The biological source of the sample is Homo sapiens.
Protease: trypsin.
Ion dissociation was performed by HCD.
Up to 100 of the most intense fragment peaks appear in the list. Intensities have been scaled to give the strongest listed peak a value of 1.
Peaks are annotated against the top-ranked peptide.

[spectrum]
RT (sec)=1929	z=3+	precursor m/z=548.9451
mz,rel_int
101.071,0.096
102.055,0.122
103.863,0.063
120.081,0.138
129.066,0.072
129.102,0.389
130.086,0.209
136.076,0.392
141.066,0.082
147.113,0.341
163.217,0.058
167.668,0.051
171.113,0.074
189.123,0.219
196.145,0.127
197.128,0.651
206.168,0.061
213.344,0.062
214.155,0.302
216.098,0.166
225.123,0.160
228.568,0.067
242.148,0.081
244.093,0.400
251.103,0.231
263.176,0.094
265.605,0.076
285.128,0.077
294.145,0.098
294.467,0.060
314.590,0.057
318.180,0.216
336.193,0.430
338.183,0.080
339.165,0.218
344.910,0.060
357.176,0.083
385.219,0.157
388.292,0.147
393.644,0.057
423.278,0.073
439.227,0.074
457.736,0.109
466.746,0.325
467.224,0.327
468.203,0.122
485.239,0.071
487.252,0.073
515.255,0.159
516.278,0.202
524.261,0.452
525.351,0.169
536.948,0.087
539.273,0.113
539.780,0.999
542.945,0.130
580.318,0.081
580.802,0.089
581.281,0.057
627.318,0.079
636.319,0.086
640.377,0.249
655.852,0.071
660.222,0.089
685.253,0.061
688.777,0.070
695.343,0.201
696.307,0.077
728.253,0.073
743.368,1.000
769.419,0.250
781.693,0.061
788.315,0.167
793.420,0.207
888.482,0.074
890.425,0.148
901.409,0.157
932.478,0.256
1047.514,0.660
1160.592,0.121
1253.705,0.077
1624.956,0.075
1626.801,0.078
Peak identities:
- a_1, 101.071
- imm. E, 102.055
- y_1-H2O, 129.102
- y_1-NH3, 130.086
- imm. Y, 136.076
- y_1, 147.113
- a_2, 214.155
- int NE-CO, 216.098
- b_2-NH3, 225.123
- b_2, 242.148
- int NE, 244.093
- y_4++, 263.176
- b_3-H2O, 338.183
- b_3-NH3, 339.165
- int LNE, 357.176
- y_6++, 385.219
- y_3, 388.292
- y_7-H2O++, 457.736
- y_7++, 466.746
- b_4-H2O, 467.224
- b_4-NH3, 468.203
- b_4, 485.239
- y_8-H2O++, 515.255
- y_8++, 524.261
- y_4, 525.351
- prec-H2O+++, 542.945
- b_5-H2O, 580.318
- y_9++, 580.802
- y_10-H2O++, 636.319
- y_5, 640.377
- b_6-H2O, 695.343
- y_6, 769.419
- y_7, 932.478
- y_8, 1047.514
- y_9, 1160.592
Sequence: QLNEIN[+0.9840]YEDHKLK
Probability correct: 99%
Mods: deamidation on N6
Chemical formula: C72H113N19O25
Calculated mass: 1643.8155 Da
Mass error: -1.2 ppm
Bond coverage: 9 of 12
Source protein: Complement factor B (CFB, P00751)
Location: 338-350
Species: Homo sapiens
Neutral mass: 1643.813 Da